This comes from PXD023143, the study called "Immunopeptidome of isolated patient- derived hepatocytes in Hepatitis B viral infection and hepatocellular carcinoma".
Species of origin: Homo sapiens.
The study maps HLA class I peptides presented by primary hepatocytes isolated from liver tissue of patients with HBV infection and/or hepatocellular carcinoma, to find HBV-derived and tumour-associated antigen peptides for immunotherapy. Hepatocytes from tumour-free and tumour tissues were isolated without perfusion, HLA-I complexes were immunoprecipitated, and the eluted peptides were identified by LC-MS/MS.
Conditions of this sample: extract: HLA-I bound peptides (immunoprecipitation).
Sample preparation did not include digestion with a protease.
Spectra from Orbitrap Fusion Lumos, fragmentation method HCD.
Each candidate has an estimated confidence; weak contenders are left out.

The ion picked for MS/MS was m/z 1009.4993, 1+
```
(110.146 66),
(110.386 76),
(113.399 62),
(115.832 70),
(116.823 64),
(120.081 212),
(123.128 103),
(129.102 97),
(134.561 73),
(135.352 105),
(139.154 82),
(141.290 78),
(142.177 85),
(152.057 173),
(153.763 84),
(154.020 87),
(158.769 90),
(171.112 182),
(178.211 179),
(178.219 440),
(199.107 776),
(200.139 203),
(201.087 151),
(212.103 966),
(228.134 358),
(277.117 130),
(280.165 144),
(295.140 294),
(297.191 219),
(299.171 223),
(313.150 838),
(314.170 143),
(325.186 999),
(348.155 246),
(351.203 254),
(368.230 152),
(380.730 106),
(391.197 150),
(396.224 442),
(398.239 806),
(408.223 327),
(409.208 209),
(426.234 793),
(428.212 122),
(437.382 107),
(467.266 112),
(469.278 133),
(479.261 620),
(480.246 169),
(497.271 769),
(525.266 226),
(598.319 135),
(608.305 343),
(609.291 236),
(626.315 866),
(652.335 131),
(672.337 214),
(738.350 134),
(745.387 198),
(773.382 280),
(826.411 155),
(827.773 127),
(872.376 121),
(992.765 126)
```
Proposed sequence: TPNLAEFAF
ID confidence: 0.99
Modified residues: none
Chemical formula: C48H68N10O14
Calculated monoisotopic mass: 1008.4916 Da
Explained intensity: 75%
Protein's organism: Homo sapiens
Fragment matches: [(120.081, "F immonium"), (171.112, "a2"), (199.107, "b2"), (200.139, "int. NL-CO"), (201.087, "int. AE"), (212.103, "int. PN"), (228.134, "int. NL"), (277.117, "int. EF"), (299.171, "int. NLA"), (313.150, "b3"), (314.170, "int. LAE"), (325.186, "int. PNL"), (348.155, "int. AEF"), (396.224, "int. PNLA"), (398.239, "a4"), (408.223, "b4-H2O"), (409.208, "b4-NH3"), (426.234, "b4"), (428.212, "int. NLAE"), (469.278, "a5"), (479.261, "b5-H2O"), (480.246, "b5-NH3"), (497.271, "b5"), (525.266, "int. PNLAE"), (598.319, "a6"), (608.305, "b6-H2O"), (609.291, "b6-NH3"), (626.315, "b6"), (672.337, "int. PNLAEF"), (745.387, "a7"), (773.382, "b7"), (826.411, "b8-H2O")]